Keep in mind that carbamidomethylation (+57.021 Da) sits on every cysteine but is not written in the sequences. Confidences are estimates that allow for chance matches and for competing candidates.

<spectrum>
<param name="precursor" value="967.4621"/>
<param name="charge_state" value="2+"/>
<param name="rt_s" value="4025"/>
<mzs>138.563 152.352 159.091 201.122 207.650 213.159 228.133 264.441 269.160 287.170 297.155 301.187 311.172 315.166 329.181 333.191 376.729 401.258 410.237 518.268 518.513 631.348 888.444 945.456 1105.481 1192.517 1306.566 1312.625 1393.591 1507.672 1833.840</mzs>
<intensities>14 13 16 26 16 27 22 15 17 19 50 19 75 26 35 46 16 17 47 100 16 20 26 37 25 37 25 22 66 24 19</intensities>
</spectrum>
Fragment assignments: {"y2 +WK": 333.191, "y4 +GQ": 518.268, "y5 +I": 631.348, "y7 +PC": 888.444, "y8 +G": 945.456, "y9 +C": 1105.481, "y10 +S": 1192.517, "y11 +N": 1306.566, "y12 +S": 1393.591, "b3 +LGG": 228.133, "b4 +T": 329.181, "b4-H2O": 311.172, "b5-H2O": 410.237, "a4": 301.187, "int TV": 201.122, "int VL": 213.159, "int LSN-H2O": 297.155, "int LSN": 315.166, "imm. W": 159.091}
Candidate: LGGTVLSNSCGPCIGQWK [99%]
Elemental formula: C82H132N24O26S2
Mass error: -4.6 ppm
Intensity explained: 78%
Bonds covered: 11 of 17
Protein match: Aconitate hydratase A (acnA, A0A0K2G845)
Protein's organism: Nitrospira moscoviensis
Precursor neutral mass: 1932.910 Da
Residues whose order the peaks leave open: L1-G3, V5-L6, P12-C13, G15-Q16, W17-K18

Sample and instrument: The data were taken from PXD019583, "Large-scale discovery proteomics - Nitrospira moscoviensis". Sample species: Nitrospira moscoviensis. Recorded for this sample: run type: fraction series; strain: M-1; genome: NZ_CP011801.1; material: cells; medium: NOB mineral salts medium with nitrite; setting: membrane bioreactor, steady state; extract: soluble protein fraction, high pH reversed-phase fractionated; fraction: high pH fraction 6. Digest: trypsin. What were the spectra measured on? Q Exactive.